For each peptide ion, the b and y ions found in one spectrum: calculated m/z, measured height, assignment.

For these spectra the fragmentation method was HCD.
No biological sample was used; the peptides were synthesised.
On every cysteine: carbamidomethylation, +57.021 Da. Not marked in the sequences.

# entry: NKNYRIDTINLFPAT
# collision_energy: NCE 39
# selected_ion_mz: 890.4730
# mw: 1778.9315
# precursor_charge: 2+
peak_mz;I;assignment
120.066;6;y1
191.103;20;y2
243.145;13;b2
288.155;100;y3
357.188;8;b3
435.224;11;y4
452.735;8;b7^2
503.259;10;b8^2
520.251;5;b4
559.801;10;b9^2
616.823;17;b10^2
673.365;4;b11^2
676.353;15;b5
789.437;4;b6
904.464;41;b7
991.509;5;y9
1005.511;11;b8
1104.594;1;y10
1118.595;11;b9
1232.638;36;b10
1345.722;10;b11
1492.791;8;b12

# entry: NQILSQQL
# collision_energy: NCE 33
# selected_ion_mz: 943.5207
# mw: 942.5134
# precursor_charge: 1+
peak_mz;I;assignment
132.102;1;y1
243.109;100;b2
260.160;9;y2
356.193;71;b3
388.219;2;y3
469.277;9;b4
475.251;1;y4
556.309;3;b5
684.367;2;b6

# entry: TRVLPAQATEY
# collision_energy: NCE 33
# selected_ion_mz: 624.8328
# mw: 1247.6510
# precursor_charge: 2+
peak_mz;I;assignment
182.081;36;y1
258.156;5;b2
284.184;21;b5^2
311.124;6;y2
319.703;17;b6^2
357.224;10;b3
383.732;44;b7^2
412.171;5;y3
419.251;22;b8^2
469.775;6;b9^2
470.309;100;b4
567.361;4;b5
611.267;4;y5
638.398;62;b6
766.457;72;b7
779.357;7;y7
837.494;48;b8
938.542;39;b9
1067.584;37;b10

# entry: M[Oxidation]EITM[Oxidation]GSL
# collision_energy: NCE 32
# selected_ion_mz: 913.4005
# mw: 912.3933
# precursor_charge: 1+
peak_mz;I;assignment
277.085;72;b2
390.169;100;b3
423.191;26;y4
491.217;25;b4
524.238;60;y5
637.323;13;y6
638.252;14;b5
695.274;6;b6
782.306;7;b7

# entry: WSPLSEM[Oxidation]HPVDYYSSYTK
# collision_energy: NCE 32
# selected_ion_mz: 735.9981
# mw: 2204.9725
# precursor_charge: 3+
peak_mz;I;assignment
147.113;25;y1
248.160;44;y2
274.119;39;b2
411.224;13;y3
498.256;14;y4
585.288;25;y5
611.785;27;y10^2
680.314;11;y11^2
748.351;23;y6
753.832;16;y12^2
818.353;5;y13^2
861.869;82;y14^2
911.415;31;y7
918.411;33;y15^2
966.938;56;y16^2
1010.454;11;y17^2
1026.442;39;y8
1125.510;18;y9
1222.563;100;y10
1359.622;14;y11
1506.657;4;y12

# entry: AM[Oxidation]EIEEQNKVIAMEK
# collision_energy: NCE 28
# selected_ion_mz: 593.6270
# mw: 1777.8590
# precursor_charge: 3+
peak_mz;I;assignment
147.113;10;y1
219.080;16;b2
276.155;8;y2
348.122;12;b3
407.196;4;y3
461.206;5;b4
466.765;1;y8^2
478.233;9;y4
530.795;3;y9^2
591.317;11;y5
595.316;9;y10^2
651.324;4;b11^2
659.837;33;y11^2
690.385;10;y6
716.379;36;y12^2
780.901;100;y13^2
818.480;3;y7
854.418;7;y14^2
932.523;4;y8
1318.667;1;y11

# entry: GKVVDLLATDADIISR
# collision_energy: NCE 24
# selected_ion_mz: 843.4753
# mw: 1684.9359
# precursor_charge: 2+
peak_mz;I;assignment
175.119;3;y1
186.124;15;b2
262.151;7;y2
285.192;16;b3
375.235;8;y3
384.261;20;b4
488.319;13;y4
499.287;28;b5
603.346;6;y5
612.372;30;b6
674.383;15;y6
725.456;51;b7
789.410;23;y7
796.493;35;b8
814.965;3;y15^2
890.458;56;y8
897.540;16;b9
961.495;100;y9
1012.567;7;b10
1074.579;52;y10
1083.604;4;b11
1187.663;27;y11
1198.631;6;b12
1302.690;30;y12
1311.715;4;b13
1401.758;19;y13
1424.800;3;b14
1500.827;7;y14

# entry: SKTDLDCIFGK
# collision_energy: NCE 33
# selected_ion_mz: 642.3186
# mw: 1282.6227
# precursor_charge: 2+
peak_mz;I;assignment
147.113;39;y1
204.134;54;y2
216.134;96;b2
317.182;37;b3
351.203;63;y3
432.209;13;b4
464.287;13;y4
545.293;8;b5
598.803;19;y10^2
624.317;35;y5
660.320;8;b6
739.344;27;y6
820.351;7;b7
852.428;26;y7
933.435;9;b8
967.455;40;y8
1068.503;100;y9
1080.503;4;b9
1137.525;4;b10